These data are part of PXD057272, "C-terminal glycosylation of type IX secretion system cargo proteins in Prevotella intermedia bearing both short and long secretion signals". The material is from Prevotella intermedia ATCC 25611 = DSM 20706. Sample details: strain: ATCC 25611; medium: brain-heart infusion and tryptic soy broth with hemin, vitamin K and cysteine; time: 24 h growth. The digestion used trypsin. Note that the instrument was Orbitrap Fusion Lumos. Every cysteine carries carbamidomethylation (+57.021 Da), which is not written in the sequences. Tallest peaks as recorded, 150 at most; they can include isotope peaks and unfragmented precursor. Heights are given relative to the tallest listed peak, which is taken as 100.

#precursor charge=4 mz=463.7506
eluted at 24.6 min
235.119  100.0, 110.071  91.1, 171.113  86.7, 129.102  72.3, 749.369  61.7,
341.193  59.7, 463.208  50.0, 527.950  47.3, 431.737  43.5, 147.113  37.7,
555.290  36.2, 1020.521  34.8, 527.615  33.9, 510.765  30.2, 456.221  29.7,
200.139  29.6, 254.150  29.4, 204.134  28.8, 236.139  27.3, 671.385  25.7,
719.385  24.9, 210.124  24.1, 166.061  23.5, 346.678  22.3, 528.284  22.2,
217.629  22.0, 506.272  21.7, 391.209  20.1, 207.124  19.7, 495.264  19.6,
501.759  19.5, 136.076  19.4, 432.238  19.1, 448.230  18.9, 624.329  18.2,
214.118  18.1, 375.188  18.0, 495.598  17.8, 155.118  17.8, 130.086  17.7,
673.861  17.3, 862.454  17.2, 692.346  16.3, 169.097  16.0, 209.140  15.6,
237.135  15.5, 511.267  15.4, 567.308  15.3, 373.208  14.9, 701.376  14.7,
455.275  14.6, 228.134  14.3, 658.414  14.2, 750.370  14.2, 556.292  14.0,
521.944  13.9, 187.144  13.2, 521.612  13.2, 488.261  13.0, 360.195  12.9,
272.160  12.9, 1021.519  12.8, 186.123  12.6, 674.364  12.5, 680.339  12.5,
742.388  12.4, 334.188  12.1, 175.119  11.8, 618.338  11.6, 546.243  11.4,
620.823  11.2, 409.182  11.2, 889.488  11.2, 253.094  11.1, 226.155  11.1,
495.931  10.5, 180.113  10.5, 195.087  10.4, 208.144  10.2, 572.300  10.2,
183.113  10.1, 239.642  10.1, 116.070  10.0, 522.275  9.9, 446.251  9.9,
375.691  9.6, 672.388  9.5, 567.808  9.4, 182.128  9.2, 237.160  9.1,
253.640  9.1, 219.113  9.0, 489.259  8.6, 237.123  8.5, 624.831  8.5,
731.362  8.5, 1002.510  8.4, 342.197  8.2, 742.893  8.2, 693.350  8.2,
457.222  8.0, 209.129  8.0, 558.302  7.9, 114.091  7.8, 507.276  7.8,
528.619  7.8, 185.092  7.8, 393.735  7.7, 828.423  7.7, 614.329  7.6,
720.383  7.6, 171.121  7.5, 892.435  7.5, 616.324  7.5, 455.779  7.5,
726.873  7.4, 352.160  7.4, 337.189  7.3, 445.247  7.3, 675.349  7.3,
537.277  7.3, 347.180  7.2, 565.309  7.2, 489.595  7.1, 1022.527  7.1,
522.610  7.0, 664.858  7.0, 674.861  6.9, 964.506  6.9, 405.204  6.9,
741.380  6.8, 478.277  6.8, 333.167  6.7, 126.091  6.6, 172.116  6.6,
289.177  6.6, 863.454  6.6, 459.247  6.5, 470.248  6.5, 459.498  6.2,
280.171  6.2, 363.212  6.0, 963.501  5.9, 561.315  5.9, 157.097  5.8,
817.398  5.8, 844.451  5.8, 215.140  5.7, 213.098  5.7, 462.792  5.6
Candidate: [Acetyl]-TKPHVNIGTIGHVDHGK (moderate, 80%) or TK[Acetyl]PHVNIGTIGHVDHGK (very weak, 5%)
The fragments leave the site open.
From protein: Elongation factor Tu (tuf, A0A2G9IHV0)
Location: 9-25
Precursor neutral mass: 1850.973 Da
Fragment ions, assuming the first: 110.071 -> Imm-H, 116.070 -> a1, 129.102 -> y1-H2O, 130.086 -> y1-NH3, 147.113 -> y1, 171.113 -> internal-IG, 172.116 -> internal-IG isotope, 186.123 -> y2-H2O, 187.144 -> internal-TI-CO, 195.087 -> internal-GH, 200.139 -> internal-NI-CO, 204.134 -> y2, 207.124 -> internal-PH-CO, 209.140 -> internal-HV-CO, 214.118 -> internal-VN, 215.140 -> internal-TI, 226.155 -> internal-KP, 228.134 -> internal-NI, 235.119 -> internal-PH, 237.135 -> internal-HV, 253.094 -> internal-DH, 253.640 -> b4^2, 254.150 -> b2-H2O, 272.160 -> b2, 334.188 -> internal-PHV, 341.193 -> y3, 342.197 -> y3 isotope, 346.678 -> y6^2, 347.180 -> y6^2 isotope, 352.160 -> internal-HVD, 360.195 -> b6^2, 363.212 -> internal-KPH, 375.188 -> y7^2, 375.691 -> y7^2 isotope, 409.182 -> internal-GHVD, 445.247 -> b8^2, 448.230 -> internal-PHVN, 456.221 -> y4, 457.222 -> y4 isotope, 459.247 -> precursor-H2O^4, 459.498 -> precursor-NH3^4, 478.277 -> a4, 488.261 -> b4-H2O, 495.264 -> y14^3, 495.598 -> y14^3 isotope, 495.931 -> y14^3 2nd isotope, 501.759 -> y10-H2O^2, 506.272 -> b4, 507.276 -> b4 isotope, 510.765 -> y10^2, 511.267 -> y10^2 isotope, 527.615 -> y15^3, 527.950 -> y15^3 isotope, 528.284 -> y15^3 2nd isotope, 528.619 -> y15^3 3rd isotope, 537.277 -> y5-H2O, 555.290 -> y5, 556.292 -> y5 isotope, 558.302 -> y11-H2O^2, 561.315 -> internal-PHVNI, 567.308 -> y11^2, 567.808 -> y11^2 isotope, 618.338 -> internal-PHVNIG, 624.329 -> y12^2, 624.831 -> y12^2 isotope, 664.858 -> y13-H2O^2, 673.861 -> y13^2, 674.364 -> y13^2 isotope, 674.861 -> y13^2 2nd isotope, 692.346 -> y6, 693.350 -> y6 isotope, 701.376 -> b6-H2O, 719.385 -> b6, 720.383 -> b6 isotope, 731.362 -> y7-H2O, 742.388 -> y14^2, 742.893 -> y14^2 isotope, 749.369 -> y7, 750.370 -> y7 isotope, 862.454 -> y8, 863.454 -> y8 isotope, 889.488 -> b8, 963.501 -> y9, 964.506 -> y9 isotope, 1002.510 -> y10-H2O, 1020.521 -> y10, 1021.519 -> y10 isotope, 1022.527 -> y10 2nd isotope